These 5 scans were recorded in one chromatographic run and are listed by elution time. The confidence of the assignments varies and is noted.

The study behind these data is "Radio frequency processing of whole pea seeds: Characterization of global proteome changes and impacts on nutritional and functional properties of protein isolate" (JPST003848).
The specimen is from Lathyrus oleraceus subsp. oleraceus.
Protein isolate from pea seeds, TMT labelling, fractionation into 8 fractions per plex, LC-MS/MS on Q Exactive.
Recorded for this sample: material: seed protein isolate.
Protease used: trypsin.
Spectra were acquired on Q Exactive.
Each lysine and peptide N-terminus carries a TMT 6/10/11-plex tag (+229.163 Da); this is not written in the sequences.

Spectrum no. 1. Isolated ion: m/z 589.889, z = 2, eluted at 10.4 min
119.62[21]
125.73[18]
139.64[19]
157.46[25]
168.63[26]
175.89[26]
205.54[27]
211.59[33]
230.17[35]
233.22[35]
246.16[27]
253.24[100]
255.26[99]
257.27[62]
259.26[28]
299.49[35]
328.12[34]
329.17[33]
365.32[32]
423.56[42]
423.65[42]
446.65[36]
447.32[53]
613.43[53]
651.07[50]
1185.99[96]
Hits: no peptide assigned
Neutral mass: 1177.763 Da

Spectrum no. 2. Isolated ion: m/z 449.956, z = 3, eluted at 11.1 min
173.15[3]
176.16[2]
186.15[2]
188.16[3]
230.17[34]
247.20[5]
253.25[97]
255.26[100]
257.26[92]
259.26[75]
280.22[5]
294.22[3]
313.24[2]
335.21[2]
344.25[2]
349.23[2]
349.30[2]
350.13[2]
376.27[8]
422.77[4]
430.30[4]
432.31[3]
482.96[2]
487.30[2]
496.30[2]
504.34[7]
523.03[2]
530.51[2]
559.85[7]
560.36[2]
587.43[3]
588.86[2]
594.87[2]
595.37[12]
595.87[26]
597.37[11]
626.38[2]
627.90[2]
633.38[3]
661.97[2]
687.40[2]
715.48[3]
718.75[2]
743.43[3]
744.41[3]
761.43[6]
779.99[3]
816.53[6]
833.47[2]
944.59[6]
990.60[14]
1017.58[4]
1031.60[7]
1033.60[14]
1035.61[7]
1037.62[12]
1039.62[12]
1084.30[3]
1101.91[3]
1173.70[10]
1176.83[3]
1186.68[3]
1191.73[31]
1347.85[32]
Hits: unidentified
Neutral mass: 1346.846 Da

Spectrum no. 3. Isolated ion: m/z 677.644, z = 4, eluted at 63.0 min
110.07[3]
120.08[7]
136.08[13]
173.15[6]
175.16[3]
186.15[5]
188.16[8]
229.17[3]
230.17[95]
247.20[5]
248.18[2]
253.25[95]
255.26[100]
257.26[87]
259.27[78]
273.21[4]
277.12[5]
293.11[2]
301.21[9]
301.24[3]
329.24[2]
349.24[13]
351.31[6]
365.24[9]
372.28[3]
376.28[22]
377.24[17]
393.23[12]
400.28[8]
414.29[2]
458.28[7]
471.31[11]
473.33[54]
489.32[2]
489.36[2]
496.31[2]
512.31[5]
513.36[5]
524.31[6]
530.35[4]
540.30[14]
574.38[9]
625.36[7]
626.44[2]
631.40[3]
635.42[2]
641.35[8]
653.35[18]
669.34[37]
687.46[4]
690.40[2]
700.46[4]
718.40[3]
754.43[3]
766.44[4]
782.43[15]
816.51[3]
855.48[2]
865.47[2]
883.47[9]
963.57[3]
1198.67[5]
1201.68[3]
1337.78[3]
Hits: no peptide assigned
Neutral mass: 2706.547 Da

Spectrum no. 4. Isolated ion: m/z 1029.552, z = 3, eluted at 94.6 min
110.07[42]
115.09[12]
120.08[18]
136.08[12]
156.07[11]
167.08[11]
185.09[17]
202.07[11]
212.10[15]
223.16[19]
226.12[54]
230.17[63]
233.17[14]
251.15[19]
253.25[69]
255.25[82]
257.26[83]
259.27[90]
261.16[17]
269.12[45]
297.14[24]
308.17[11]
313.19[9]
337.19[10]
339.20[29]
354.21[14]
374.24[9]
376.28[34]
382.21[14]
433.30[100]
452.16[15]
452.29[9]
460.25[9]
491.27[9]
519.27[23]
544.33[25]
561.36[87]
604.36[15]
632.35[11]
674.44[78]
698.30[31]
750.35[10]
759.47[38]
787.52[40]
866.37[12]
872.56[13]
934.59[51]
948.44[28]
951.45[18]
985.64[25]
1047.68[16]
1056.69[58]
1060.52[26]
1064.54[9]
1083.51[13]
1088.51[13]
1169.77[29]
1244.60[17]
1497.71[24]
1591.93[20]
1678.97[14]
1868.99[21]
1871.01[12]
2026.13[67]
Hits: unidentified
Neutral mass: 3085.634 Da

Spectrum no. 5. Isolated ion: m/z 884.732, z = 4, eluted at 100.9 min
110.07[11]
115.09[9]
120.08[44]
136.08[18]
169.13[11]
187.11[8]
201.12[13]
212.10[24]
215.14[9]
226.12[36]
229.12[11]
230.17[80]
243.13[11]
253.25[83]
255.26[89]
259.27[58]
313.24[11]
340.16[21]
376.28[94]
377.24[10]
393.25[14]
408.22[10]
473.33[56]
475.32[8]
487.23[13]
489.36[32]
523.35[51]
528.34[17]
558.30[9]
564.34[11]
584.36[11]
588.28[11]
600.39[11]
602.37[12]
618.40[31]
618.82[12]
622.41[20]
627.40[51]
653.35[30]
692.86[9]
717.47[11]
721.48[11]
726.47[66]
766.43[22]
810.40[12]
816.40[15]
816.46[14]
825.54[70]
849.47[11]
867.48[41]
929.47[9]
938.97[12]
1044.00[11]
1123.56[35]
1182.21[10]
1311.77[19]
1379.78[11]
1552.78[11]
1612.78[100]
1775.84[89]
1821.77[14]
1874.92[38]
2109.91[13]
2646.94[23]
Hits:
1) ENDLDIHGLFNDYVPNPVLVIIDVEPK | highly likely, 90%
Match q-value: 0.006; Neutral mass: 3534.899 Da; Order not shown by the fragments: E1-D3, L4-D5, H7-G8, F10-D12, P15-I22, D23-V24
Peak annotations: 1612.78 b12, 376.28 y1, 1775.84 b13, 230.17 intact tag, 473.33 y2, 120.08 Imm-F, 1874.92 b14, 1123.56 b8, 136.08 Imm-Y, 816.40 b5, 816.46 y5, 602.37 y3, 618.82 b9++, 584.36 y3-H2O, 588.28 b3, 110.07 Imm-H, 408.22 int(VPNP), 929.47 b6
Apparently also in the isolation window: GQLVVVPQNFVVAEQAGEEEGLEYVVFK [z=4] - 523.35 y2, 528.34 b3, 622.41 y3, 627.40 b4, 721.48 y4, 726.47 b5, 825.54 b6, 1311.77 b10